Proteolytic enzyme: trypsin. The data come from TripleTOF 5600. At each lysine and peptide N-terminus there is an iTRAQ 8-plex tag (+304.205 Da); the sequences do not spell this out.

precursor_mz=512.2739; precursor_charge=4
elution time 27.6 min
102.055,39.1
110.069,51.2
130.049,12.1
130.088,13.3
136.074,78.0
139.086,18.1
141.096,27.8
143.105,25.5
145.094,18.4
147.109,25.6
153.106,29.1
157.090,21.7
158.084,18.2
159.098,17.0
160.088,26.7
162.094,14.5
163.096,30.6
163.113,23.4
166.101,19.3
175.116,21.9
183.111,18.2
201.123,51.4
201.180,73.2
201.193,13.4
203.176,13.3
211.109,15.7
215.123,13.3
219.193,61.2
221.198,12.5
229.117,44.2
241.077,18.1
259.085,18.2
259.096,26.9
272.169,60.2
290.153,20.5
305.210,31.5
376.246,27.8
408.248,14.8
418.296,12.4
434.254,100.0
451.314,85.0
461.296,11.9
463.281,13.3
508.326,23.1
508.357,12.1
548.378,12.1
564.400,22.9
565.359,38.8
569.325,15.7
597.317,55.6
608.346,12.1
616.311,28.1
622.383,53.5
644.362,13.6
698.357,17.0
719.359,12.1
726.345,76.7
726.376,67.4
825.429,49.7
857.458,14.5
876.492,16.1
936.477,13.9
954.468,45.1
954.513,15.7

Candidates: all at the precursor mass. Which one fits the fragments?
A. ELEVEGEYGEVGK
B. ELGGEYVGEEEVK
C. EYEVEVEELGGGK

EYEVEVEELGGGK, listed as C. Matched b and y ion counts: 2 for A, 2 for B and 7 for C.

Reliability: confident, 99%
Peak labels: 102.055 Imm-E; 136.074 Imm-Y; 305.210 tag ion; 434.254 b1; 451.314 y1; 565.359 y3; 569.325 a2; 597.317 b2; 622.383 y4; 698.357 a3; 825.429 b4; 954.468 b5